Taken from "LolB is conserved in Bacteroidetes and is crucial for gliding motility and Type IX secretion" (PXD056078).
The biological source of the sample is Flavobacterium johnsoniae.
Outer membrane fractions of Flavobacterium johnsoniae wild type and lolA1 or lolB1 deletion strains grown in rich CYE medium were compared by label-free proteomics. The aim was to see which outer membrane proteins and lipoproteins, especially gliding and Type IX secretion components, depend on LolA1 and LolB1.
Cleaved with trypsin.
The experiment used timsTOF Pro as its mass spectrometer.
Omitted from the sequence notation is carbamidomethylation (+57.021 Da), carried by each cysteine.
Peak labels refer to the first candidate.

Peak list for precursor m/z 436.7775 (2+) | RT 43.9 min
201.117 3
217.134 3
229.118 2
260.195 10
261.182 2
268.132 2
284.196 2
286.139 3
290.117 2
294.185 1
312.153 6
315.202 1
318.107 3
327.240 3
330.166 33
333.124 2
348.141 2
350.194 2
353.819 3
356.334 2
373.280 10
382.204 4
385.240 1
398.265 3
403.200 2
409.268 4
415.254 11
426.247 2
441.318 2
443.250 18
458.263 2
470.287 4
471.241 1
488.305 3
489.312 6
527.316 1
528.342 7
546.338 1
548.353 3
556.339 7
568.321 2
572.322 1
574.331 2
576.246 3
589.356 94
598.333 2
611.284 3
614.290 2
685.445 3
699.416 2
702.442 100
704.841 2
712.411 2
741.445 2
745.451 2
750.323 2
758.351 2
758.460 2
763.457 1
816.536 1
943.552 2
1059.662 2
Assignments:
- y6, 702.442
- y5, 589.356
- internal ITD, 330.166
- internal LITD, 443.250
- y2, 260.195
- y3, 373.280
- internal ITD-18, 312.153
- y4, 488.305
- b3, 284.196
- internal DI, 229.118
- b4, 385.240
- y5-17, 572.322
Sequences that fit: {"GLITDILK": "99%"}
Matched intensity: 68% | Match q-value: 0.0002 | Order not fixed by the main ion series: G1-L2, L7-K8